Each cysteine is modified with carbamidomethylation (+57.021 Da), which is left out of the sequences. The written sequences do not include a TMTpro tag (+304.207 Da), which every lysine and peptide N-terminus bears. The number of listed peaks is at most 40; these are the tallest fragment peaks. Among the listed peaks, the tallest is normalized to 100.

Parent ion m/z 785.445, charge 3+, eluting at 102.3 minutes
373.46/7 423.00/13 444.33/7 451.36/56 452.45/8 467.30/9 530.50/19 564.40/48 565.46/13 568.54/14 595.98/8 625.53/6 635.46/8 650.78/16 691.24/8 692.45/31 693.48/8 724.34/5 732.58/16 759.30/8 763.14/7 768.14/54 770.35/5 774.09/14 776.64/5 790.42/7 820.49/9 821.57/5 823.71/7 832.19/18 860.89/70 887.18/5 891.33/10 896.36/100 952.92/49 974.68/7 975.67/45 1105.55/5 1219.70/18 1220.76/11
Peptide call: SVSLVADENPFAQGALK
How sure: 99%
Modifications: only the fixed ones
Formula: C93[13C]14H174N22[15N]4O32
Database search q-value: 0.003
Protein: Gelsolin (GSN, P06396)
Precursor neutral mass: 2353.313 Da
Termini: one end was not made by the enzyme
Order not shown by the fragments: S1-V5, A6-E8, P10-F11
Matched peaks: 451.36 -> y1, 452.45 -> y1 isotope, 564.40 -> y2, 565.46 -> y2 isotope, 568.54 -> y8++, 625.53 -> y9++, 635.46 -> y3, 692.45 -> y4, 693.48 -> y4 isotope, 732.58 -> b11++, 768.14 -> b12++, 774.09 -> y12-H2O++, 790.42 -> b5, 820.49 -> y5, 821.57 -> y5 isotope, 832.19 -> b13++, 860.89 -> b14++, 887.18 -> b15-H2O++, 896.36 -> b15++, 952.92 -> b16++, 1105.55 -> b8, 1219.70 -> b9, 1220.76 -> b9 isotope

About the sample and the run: Sample origin: Homo sapiens. Recorded for this sample: material: cultured cells; health: pancreatic ductal adenocarcinoma (KRAS mutant); extract: total peptides (global proteome); multiplexed conditions: SCH772984 1 uM vs vehicle (DMSO), 1 h and 24 h; fraction: 8. Cleavage enzyme: trypsin. Precursors were fragmented using CID; instrument: Orbitrap Fusion Lumos. Fragment masses are of low resolution, good to about 0.5 m/z.